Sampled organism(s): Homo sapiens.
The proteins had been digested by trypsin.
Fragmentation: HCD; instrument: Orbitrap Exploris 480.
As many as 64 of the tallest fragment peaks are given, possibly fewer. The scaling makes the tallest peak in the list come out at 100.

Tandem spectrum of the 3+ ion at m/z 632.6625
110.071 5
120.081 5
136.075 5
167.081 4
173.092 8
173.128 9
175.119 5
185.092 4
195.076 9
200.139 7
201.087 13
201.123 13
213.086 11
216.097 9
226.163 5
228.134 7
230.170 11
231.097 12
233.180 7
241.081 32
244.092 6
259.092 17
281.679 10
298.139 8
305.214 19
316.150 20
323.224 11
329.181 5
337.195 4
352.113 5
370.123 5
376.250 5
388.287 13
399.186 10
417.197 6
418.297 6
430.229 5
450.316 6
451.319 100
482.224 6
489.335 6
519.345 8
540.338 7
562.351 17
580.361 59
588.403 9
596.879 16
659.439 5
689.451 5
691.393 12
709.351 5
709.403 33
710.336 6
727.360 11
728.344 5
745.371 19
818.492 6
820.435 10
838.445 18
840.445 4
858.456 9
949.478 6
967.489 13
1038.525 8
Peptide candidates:
1. ISDLTTNLAEEEEK[+304.2071] (confidence 98%)
PTMs: a TMTpro tag on K14; Elemental formula: C74[13C]7H135N17[15N]2O32; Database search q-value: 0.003; Taxon: Homo sapiens; Precursor neutral mass: 1894.966 Da
Peaks accounted for: 451.319 y1, 226.163 y1++, 580.361 y2, 709.403 y3, 838.445 y4, 967.489 y5, 1038.525 y6, 201.123 b2, 316.150 b3, 745.371 b7, 858.456 b8, 562.351 y2-H2O, 281.679 y2-H2O++, 691.393 y3-H2O, 820.435 y4-H2O, 949.478 y5-H2O, 298.139 b3-H2O, 727.360 b7-H2O, 728.344 b7-NH3, 840.445 b8-H2O, 173.128 a2, 173.092 internal AE-CO, 200.139 internal NL-CO, 201.087 internal AE, 216.097 internal TN, 228.134 internal NL, 231.097 internal EE-CO, 241.081 internal EE-H2O, 259.092 internal EE, 329.181 internal TNL, 417.197 internal SDLT, 430.229 internal LTTN, 305.214 tag ion